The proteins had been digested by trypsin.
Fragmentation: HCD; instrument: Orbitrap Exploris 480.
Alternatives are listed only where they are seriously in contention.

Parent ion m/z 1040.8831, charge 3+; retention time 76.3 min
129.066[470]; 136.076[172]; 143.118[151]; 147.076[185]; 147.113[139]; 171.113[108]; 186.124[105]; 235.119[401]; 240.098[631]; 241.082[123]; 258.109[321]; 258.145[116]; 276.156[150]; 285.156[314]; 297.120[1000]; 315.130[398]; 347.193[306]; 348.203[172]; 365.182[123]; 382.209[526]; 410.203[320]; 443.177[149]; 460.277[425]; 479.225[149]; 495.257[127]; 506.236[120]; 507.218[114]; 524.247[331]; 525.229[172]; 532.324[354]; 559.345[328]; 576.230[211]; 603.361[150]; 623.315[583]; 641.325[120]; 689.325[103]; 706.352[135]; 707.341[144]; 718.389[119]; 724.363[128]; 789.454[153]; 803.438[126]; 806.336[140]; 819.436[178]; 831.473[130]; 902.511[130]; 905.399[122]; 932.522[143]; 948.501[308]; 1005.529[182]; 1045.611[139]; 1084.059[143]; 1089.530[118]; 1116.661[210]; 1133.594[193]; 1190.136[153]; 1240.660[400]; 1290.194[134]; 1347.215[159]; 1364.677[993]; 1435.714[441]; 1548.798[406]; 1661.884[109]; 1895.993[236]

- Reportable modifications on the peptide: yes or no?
  No, nothing to report.

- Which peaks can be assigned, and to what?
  [(147.113, "y1 +K"), (276.156, "y2 +E"), (347.193, "y3 +A"), (460.277, "y4 +L"), (559.345, "y5 +V"), (789.454, "y7 +MV"), (1005.529, "y9 +TD"), (1364.677, "y12 +PFD"), (1435.714, "y13 +A"), (1548.798, "y14 +L"), (1661.884, "y15 +I"), (1895.993, "y17 +PH"), (948.501, "y17^2"), (1084.059, "y20^2 +EAA"), (1133.594, "y21^2 +V"), (1190.136, "y22^2 +L"), (1240.660, "y23^2 +T"), (1290.194, "y24^2 +V"), (1347.215, "y25^2 +N"), (258.109, "b2 +EQ"), (315.130, "b3 +G"), (641.325, "b6 +LNV"), (258.145, "y2-H2O"), (240.098, "b2-H2O"), (241.082, "b2-NH3"), (297.120, "b3-H2O"), (410.203, "b4-H2O"), (524.247, "b5-H2O"), (525.229, "b5-NH3"), (623.315, "b6-H2O"), (724.363, "b7-H2O"), (143.118, "int(GL-CO)"), (171.113, "int(GL)"), (235.119, "int(PH)"), (285.156, "int(GLN)"), (348.203, "int(PHI)"), (532.324, "int(PHILA)"), (576.230, "int(PFDTD)")]

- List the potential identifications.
  EQGLNVTLVEAAPHILAPFDTDMVVLAEK
Certainty: firm
Alternative assignments: -

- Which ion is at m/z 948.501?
  Peak m/z 948.501 -> y17^2: the last 17 residues (PHILAPFDTDMVVLAEK), charge 2+.

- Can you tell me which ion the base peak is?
  m/z 297.120, ion b3-H2O, the first 3 residues (EQG), charge 1+ after loss of water.

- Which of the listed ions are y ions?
  y1, y2, y3, y4, y5, y7, y9, y12, y13, y14, y15, y17, y20, y21, y22, y23, y24 and y25.

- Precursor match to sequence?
  The theoretical m/z is 1040.8810, which gives an error of +2.0 ppm.